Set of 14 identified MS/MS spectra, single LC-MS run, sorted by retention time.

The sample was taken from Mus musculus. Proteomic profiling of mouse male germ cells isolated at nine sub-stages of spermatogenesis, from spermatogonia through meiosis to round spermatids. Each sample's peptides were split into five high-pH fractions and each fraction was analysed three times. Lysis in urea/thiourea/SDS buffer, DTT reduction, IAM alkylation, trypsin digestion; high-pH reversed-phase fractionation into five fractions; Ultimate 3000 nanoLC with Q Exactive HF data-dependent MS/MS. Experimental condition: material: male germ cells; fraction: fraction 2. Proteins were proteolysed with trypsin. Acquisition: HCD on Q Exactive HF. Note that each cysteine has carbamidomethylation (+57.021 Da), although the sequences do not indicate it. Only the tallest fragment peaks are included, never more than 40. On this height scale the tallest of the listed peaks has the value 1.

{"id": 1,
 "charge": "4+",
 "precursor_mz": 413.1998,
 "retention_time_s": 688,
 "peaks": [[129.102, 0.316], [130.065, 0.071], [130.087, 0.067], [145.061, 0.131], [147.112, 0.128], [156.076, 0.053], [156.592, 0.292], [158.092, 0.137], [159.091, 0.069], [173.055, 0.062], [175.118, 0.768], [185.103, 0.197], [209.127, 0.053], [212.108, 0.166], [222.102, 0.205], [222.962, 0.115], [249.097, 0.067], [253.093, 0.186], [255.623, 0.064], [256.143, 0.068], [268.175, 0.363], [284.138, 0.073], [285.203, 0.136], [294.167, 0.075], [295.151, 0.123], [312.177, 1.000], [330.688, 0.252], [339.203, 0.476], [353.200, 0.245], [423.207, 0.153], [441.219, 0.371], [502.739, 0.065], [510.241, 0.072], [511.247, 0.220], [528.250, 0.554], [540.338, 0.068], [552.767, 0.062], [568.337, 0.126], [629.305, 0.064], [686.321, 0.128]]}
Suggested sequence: KRPWHDGSGTSEHR
Confidence in the match: 0.99
Bonds covered: 9 of 13 | Residues whose order the peaks leave open: K1-R2, P3-W4, D6-S8
Explained peaks:
y1 175.118
y2 312.177
y2++ 156.592
y3 441.219
y4 528.250
y5 629.305
y6 686.321
b2 285.203
b4 568.337
b5++ 353.200
b9++ 511.247
y1-NH3 158.092
y2-H2O 294.167
y2-NH3 295.151
y3-H2O 423.207
y3-H2O++ 212.108
y4-H2O 510.241
y4-H2O++ 255.623
b2-NH3 268.175
b9-NH3++ 502.739
b10-H2O++ 552.767
a4 540.338
int(GS) 145.061
int(DG) 173.055
int(HD) 253.093
int(PW-CO) 256.143
int(PW) 284.138
immonium W 159.091

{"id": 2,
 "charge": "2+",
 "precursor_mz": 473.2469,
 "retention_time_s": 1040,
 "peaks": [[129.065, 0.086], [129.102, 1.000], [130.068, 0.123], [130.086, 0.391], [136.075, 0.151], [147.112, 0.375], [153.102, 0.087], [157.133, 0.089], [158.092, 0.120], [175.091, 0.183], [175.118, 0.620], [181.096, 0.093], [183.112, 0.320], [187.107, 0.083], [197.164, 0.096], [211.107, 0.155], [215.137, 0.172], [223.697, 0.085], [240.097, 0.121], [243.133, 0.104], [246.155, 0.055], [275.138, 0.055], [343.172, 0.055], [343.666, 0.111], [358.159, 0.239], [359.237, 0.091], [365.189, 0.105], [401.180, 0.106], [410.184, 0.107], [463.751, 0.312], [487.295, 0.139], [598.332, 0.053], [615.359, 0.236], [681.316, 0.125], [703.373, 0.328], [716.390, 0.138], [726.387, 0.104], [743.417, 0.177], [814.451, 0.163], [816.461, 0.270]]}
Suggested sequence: MAQQQALR
Confidence in the match: 0.99
Bonds covered: 6 of 7 | Residues whose order the peaks leave open: A6-L7
Explained peaks:
y1 175.118
y3 359.237
y4 487.295
y5 615.359
y6 743.417
y7 814.451
y1-NH3 158.092
y5-NH3 598.332
y6-NH3 726.387
a2 175.091

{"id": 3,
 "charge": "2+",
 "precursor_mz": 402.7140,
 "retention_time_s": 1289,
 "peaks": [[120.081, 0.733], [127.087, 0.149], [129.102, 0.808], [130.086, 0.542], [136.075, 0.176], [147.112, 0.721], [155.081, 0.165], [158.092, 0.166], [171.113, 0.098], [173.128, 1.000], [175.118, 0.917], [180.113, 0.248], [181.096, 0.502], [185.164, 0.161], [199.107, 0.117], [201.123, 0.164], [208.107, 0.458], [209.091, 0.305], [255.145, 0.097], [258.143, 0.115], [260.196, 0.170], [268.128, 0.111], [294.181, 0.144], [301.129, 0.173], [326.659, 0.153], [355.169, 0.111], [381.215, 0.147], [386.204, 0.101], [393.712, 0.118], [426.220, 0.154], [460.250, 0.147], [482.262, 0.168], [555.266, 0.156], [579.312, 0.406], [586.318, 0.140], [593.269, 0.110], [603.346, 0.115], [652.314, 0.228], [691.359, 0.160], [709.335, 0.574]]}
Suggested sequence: QPPTSFK
Confidence in the match: 0.99
Bonds covered: 5 of 6 | Residues whose order the peaks leave open: Q1-P2
Explained peaks:
y1 147.112
y2 294.181
y3 381.215
y4 482.262
y5 579.312
y1-H2O 129.102
y1-NH3 130.086
b2-H2O 208.107
b2-NH3 209.091
precursor-H2O++ 393.712
immonium F 120.081

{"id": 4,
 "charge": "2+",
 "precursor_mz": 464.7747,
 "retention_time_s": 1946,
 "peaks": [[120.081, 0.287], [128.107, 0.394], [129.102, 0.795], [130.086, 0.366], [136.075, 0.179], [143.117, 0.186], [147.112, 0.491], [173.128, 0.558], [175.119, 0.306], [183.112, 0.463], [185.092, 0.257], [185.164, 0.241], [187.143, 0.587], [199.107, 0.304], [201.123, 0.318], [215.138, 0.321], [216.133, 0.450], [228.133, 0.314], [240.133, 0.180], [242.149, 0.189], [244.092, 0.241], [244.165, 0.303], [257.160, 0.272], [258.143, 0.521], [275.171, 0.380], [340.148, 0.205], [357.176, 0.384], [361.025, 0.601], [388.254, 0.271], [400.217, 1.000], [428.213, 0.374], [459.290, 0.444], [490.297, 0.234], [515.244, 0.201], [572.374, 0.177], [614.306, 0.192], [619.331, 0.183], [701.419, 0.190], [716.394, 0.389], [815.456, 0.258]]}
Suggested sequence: INELAIQK
Confidence in the match: 0.99
Bonds covered: 7 of 7 | Residues whose order the peaks leave open: none
Explained peaks:
y1 147.112
y2 275.171
y3 388.254
y4 459.290
y5 572.374
y6 701.419
y7 815.456
b2 228.133
b3 357.176
y1-H2O 129.102
y1-NH3 130.086
y2-H2O 257.160
y2-NH3 258.143
b3-NH3 340.148
int(NELA) 428.213

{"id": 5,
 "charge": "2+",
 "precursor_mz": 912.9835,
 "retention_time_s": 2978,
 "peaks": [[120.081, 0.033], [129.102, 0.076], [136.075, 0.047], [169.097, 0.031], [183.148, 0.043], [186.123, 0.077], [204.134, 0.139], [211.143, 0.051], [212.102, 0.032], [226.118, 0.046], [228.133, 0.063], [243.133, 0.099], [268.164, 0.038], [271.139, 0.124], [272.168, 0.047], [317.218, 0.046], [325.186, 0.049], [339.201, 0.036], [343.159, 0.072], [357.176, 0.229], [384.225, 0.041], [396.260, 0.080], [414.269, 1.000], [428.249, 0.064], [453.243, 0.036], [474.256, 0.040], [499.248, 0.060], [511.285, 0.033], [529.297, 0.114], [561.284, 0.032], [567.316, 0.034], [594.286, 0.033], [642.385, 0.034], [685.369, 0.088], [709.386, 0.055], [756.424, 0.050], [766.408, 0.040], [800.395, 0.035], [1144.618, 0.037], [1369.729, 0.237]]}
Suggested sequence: LENVPQLNLDKSPTEK
Confidence in the match: 0.90
Bonds covered: 6 of 15 | Residues whose order the peaks leave open: L1-E2, P5-Q6, L7-K11, P13-K16
Explained peaks:
y4 474.256
y5 561.284
y10 1144.618
y12 1369.729
y12++ 685.369
b2 243.133
b3 357.176
y1-H2O 129.102
b14-H2O++ 766.408
int(VPQ) 325.186
int(PQL) 339.201
int(ENV) 343.159
int(PQLN) 453.243

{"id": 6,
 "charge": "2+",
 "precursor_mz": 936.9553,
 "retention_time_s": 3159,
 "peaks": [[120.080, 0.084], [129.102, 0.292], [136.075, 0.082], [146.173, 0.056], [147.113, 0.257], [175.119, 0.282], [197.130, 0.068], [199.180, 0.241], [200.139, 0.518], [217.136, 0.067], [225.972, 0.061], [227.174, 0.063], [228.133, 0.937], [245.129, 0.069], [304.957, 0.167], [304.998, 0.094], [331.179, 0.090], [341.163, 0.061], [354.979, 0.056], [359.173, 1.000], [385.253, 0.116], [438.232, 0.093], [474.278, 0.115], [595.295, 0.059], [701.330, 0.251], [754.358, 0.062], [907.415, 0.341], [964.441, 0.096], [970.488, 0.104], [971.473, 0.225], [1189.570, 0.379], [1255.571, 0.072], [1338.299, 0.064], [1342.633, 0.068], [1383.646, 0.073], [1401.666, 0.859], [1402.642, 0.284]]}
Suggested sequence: NLMIPDGPKPQEDGSFK
Confidence in the match: 0.90
Bonds covered: 7 of 16 | Residues whose order the peaks leave open: N1-L2, P5-D6, G7-K9, P10-D13, G14-F16
Explained peaks:
y1 147.113
y4 438.232
y8 907.415
y11 1189.570
y11++ 595.295
y13 1401.666
y13++ 701.330
b2 228.133
b3 359.173
y1-H2O 129.102
y13-H2O 1383.646
b3-H2O 341.163
a2 200.139
a3 331.179
int(LM-CO) 217.136
int(LM) 245.129
immonium F 120.080

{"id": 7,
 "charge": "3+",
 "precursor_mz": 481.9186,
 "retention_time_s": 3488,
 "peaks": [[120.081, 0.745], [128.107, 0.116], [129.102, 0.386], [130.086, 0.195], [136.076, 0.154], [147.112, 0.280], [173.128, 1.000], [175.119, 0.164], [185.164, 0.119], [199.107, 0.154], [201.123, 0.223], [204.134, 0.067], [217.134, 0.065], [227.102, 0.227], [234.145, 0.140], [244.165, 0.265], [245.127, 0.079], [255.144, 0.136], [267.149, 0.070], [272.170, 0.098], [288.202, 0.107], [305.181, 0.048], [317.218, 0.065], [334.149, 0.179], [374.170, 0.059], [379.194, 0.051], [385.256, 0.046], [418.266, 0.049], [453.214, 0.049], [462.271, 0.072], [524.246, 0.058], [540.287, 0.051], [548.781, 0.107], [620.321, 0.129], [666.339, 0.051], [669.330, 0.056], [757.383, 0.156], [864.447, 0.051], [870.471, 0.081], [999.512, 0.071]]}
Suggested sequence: SIFPEIHSDLASK
Confidence in the match: 0.99
Bonds covered: 11 of 12 | Residues whose order the peaks leave open: S1-I2
Explained peaks:
y1 147.112
y2 234.145
y3 305.181
y4 418.266
y5++ 267.149
y6 620.321
y7 757.383
y7++ 379.194
y8 870.471
y9 999.512
y10++ 548.781
b2 201.123
y1-H2O 129.102
y1-NH3 130.086
a2 173.128
int(PE-CO) 199.107
int(FP-CO) 217.134
int(PE) 227.102
int(FP) 245.127
int(FPE) 374.170
immonium F 120.081

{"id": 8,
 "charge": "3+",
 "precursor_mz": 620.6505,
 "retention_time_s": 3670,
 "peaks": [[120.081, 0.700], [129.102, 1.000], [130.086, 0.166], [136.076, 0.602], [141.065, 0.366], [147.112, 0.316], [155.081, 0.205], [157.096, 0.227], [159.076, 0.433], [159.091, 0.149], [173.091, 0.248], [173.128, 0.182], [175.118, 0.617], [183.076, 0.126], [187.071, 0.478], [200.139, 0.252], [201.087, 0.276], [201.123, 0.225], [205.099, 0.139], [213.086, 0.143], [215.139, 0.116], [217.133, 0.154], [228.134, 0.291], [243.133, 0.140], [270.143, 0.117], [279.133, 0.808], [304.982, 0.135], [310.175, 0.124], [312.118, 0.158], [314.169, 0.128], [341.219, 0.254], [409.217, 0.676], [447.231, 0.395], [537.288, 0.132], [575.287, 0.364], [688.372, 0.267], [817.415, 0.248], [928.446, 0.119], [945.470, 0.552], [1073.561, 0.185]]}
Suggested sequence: GESSLEALKQELQGSQR
Confidence in the match: 0.99
Bonds covered: 8 of 16 | Residues whose order the peaks leave open: G1-E2, S3-L8, G14-Q16
Explained peaks:
y1 175.118
y4 447.231
y5 575.287
y6 688.372
y7 817.415
y8 945.470
y9 1073.561
y9++ 537.288
b2 187.071
y8-NH3 928.446
a2 159.076
int(LEA) 314.169

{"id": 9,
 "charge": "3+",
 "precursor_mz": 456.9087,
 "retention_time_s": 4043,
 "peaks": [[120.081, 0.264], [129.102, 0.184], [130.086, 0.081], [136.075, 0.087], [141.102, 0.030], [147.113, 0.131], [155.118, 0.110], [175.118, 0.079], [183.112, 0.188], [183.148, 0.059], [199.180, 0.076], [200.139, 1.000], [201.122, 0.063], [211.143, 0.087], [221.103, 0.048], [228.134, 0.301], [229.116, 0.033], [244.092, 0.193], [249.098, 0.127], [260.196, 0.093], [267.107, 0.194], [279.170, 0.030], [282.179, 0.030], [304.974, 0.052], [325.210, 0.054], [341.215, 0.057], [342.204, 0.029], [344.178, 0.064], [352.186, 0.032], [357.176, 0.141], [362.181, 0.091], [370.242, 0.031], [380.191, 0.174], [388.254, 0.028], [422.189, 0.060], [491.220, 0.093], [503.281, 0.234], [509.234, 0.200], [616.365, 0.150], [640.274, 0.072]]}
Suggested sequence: EHLEMLIDQLK
Confidence in the match: 0.99
Bonds covered: 9 of 10 | Residues whose order the peaks leave open: E1-H2
Explained peaks:
y1 147.113
y2 260.196
y3 388.254
y4 503.281
y5 616.365
b2 267.107
b3 380.191
b4 509.234
b5 640.274
y1-H2O 129.102
y1-NH3 130.086
y3-H2O 370.242
b2-H2O 249.098
b3-H2O 362.181
b4-H2O 491.220
int(LID) 342.204
int(IDQ) 357.176

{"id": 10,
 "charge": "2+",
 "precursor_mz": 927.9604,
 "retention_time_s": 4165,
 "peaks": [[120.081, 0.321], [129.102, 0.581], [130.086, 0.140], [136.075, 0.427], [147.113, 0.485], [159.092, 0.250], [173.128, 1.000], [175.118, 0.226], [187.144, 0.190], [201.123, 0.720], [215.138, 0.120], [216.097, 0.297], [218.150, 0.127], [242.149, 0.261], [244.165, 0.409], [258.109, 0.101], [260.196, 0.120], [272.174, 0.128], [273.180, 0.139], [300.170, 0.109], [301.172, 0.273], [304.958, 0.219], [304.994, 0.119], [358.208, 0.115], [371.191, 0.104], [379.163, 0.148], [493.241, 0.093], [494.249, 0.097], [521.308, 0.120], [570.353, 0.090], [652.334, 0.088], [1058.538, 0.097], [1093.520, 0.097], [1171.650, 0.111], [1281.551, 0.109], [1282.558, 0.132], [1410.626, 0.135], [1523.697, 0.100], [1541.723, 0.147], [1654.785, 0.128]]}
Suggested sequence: TVIGDYLGERDDFNIK
Confidence in the match: 0.90
Bonds covered: 6 of 15 | Residues whose order the peaks leave open: T1-V2, G4-L7, G8-D12, F13-N14
Explained peaks:
y1 147.113
y2 260.196
y4 521.308
y9 1093.520
y13 1541.723
y14 1654.785
b2 201.123
y1-H2O 129.102
y1-NH3 130.086
y13-H2O 1523.697
a2 173.128
immonium F 120.081
immonium Y 136.075

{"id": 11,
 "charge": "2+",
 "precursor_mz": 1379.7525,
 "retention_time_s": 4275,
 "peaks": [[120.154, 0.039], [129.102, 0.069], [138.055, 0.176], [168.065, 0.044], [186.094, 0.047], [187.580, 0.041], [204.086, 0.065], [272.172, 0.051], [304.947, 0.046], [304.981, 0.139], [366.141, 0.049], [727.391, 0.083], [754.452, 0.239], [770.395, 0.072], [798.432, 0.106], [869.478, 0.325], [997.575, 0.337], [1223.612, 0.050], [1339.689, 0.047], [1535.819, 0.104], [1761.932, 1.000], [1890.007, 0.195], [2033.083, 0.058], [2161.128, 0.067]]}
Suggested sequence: VKEQLEAAKPEPVIEEVDLANLAPR
Confidence in the match: 0.90
Bonds covered: 10 of 24 | Residues whose order the peaks leave open: V1-L5, P10-E11, P12-V13, I14-V17, L19-A23, P24-R25
Explained peaks:
y2 272.172
y7 754.452
y12 1339.689
y14 1535.819
y16 1761.932
y20 2161.128
b6 727.391
b7 798.432
b8 869.478
b9 997.575
b17 1890.007

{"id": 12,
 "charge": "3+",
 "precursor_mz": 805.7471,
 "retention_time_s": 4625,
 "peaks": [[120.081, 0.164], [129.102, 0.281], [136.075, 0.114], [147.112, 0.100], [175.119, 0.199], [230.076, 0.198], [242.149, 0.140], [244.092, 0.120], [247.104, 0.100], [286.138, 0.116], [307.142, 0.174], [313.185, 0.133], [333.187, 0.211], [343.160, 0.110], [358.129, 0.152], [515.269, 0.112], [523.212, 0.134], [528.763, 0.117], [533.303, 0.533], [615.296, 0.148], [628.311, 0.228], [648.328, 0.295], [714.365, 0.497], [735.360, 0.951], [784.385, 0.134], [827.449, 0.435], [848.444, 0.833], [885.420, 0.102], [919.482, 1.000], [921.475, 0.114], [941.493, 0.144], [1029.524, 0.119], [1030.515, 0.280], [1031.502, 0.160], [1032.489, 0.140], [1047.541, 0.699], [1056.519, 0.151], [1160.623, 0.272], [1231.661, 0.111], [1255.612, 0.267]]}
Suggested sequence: KVEEEVINDQALQALSDSLGTR
Confidence in the match: 0.99
Bonds covered: 15 of 21 | Residues whose order the peaks leave open: K1-E5, S18-L19, G20-T21
Explained peaks:
y1 175.119
y3 333.187
y5 533.303
y6 648.328
y7 735.360
y8 848.444
y9 919.482
y10 1047.541
y11 1160.623
y12 1231.661
b5 615.296
b6 714.365
b7 827.449
b8 941.493
b9 1056.519
b9++ 528.763
b11 1255.612
b11++ 628.311
y10-H2O 1029.524
y10-NH3 1030.515
y10-H2O++ 515.269
int(ND) 230.076
int(LQ) 242.149
int(DQ) 244.092
int(QAL) 313.185
int(IND) 343.160

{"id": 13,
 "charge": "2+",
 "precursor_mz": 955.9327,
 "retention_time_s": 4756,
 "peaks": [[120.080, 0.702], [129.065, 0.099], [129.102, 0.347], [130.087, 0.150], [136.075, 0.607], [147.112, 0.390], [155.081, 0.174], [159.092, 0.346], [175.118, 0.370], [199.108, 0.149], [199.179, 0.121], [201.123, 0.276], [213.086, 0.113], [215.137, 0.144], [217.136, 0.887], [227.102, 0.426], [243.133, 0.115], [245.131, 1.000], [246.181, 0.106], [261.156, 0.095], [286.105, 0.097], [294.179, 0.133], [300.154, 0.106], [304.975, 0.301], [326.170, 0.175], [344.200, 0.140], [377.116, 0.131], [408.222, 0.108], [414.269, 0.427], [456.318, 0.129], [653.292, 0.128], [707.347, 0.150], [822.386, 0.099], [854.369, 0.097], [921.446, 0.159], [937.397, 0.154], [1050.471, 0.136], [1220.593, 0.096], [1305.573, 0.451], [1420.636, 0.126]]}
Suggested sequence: MLVFDPEECDGGFPGLK
Confidence in the match: 0.90
Bonds covered: 5 of 16 | Residues whose order the peaks leave open: M1-L2, F4-D5, P6-F13, P14-L16
Explained peaks:
y1 147.112
y4 414.269
y12 1305.573
y12++ 653.292
b2 245.131
b3 344.200
y1-H2O 129.102
y1-NH3 130.087
a2 217.136
int(PG) 155.081
int(PE-CO) 199.108
int(DP) 213.086
int(PE) 227.102
immonium F 120.080

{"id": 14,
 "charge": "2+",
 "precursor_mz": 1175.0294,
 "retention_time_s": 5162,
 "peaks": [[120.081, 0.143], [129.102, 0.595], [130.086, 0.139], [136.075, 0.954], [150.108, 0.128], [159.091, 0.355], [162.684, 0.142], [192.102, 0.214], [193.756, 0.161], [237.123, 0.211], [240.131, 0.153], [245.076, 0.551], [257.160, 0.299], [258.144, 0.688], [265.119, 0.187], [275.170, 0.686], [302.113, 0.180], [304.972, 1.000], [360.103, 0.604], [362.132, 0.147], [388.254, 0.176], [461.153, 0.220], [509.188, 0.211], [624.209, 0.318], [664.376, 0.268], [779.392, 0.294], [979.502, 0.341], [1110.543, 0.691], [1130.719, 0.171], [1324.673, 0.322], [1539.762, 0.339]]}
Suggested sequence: YTDEDWSQTLMTVDEFIQK
Confidence in the match: 0.99
Bonds covered: 11 of 18 | Residues whose order the peaks leave open: Y1-T2, D3-E4, S7-Q8, T9-L10, T12-V13, E15-F16, Q18-K19
Explained peaks:
y2 275.170
y3 388.254
y5 664.376
y6 779.392
y8 979.502
y9 1110.543
y11 1324.673
y13 1539.762
b2 265.119
b4 509.188
b5 624.209
y1-H2O 129.102
y1-NH3 130.086
y2-H2O 257.160
y2-NH3 258.144
b3-H2O 362.132
a2 237.123
int(DE) 245.076
int(DW) 302.113
int(DED) 360.103
immonium F 120.081
immonium Y 136.075
immonium W 159.091